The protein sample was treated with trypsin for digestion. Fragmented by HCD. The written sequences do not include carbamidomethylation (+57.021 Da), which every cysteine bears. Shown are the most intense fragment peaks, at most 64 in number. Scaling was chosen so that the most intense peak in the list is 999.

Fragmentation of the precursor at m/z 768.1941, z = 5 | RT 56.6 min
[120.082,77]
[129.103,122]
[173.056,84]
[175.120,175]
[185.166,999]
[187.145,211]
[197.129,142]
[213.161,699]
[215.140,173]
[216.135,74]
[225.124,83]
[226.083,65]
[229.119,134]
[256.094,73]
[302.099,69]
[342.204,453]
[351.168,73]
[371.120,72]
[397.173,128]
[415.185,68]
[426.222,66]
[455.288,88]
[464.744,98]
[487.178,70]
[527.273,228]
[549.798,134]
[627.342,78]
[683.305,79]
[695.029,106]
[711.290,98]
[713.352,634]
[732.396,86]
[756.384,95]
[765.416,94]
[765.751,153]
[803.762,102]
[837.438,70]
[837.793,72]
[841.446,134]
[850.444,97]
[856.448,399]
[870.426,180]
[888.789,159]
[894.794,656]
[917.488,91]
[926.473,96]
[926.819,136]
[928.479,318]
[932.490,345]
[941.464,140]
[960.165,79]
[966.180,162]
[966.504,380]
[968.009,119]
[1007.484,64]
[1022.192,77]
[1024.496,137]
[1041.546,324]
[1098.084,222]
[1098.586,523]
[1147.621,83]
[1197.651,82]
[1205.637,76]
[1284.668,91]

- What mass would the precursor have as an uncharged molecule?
  It is 3835.934 Da, since (m/z − 1.00728) × 5 gives that value.

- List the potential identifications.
  1) IVEIGDENATLDGTDVLFTGREFFVGLSKWTNHR	0.99

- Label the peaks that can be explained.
  175.120 = y1; 426.222 = y3; 527.273 = y4; 713.352 = y5; 841.446 = y6; 928.479 = y7; 464.744 = y7++; 1098.586 = y9; 549.798 = y9++; 1197.651 = y10; 917.488 = y15++; 968.009 = y16++; 1098.084 = y18++; 732.396 = y18+++; 1147.621 = y19++; 765.416 = y19+++; 803.762 = y20+++; 837.438 = y21+++; 856.448 = y22+++; 894.794 = y23+++; 932.490 = y24+++; 966.180 = y25+++; 213.161 = b2; 342.204 = b3; 455.288 = b4; 627.342 = b6; 756.384 = b7; 870.426 = b8; 941.464 = b9; 1024.496 = b10-H2O; 185.166 = a2; 173.056 = int(GD); 187.145 = int(TL-CO); 197.129 = int(TL-H2O); 215.140 = int(TL); 216.135 = int(SK); 229.119 = int(VE); 302.099 = int(GDE); 415.185 = int(EIGD); 120.082 = immonium F; 765.751 = y19+++ iso1